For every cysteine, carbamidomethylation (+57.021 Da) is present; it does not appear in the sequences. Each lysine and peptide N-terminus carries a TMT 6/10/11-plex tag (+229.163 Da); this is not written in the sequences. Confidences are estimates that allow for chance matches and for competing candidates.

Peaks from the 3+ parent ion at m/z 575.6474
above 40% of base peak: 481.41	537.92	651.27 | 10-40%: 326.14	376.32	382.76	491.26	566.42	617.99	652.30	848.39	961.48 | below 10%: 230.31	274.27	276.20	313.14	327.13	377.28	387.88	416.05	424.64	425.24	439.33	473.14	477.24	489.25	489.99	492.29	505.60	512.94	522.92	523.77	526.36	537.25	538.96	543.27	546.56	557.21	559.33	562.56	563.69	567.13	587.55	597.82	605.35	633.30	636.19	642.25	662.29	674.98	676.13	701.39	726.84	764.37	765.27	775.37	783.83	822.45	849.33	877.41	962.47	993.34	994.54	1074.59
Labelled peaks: b(8) 2+ (537.92), b(7) 2+ (481.41), y(3) (651.27), y(2) (491.26), y(1) (376.32), y(4) 2+ (382.76), b(7) (961.48), b(6) (848.39), b(9) 2+ (617.99), y(3) iso1 (652.30), b(2)-H2O or y(3) 2+ (326.14), b(6) 2+ (424.64), b(7) iso1 (962.47), y(6) 2+ (512.94), y(4) (764.37), b(5) (701.39), y(1) iso1 (377.28), b(8) (1074.59), y(5) 2+ (439.33), y(2) iso1 (492.29), b(6) iso1 (849.33), y(3)-H2O (633.30), y(5) (877.41)
Candidate: GGDEIFLLCDK
How sure: confident
Chemical formula: C71[13C]8H127N15[15N]2O23S; Error: -1.0 ppm; Bonds covered: 6 of 10; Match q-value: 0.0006; Observed mass: 1723.920 Da; Order taken from the database: G1-I5

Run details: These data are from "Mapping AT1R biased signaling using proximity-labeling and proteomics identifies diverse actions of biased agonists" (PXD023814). Sample: Homo sapiens. The sample was digested using trypsin. Fragmented using CID. Fragment m/z values are accurate only to about 0.5.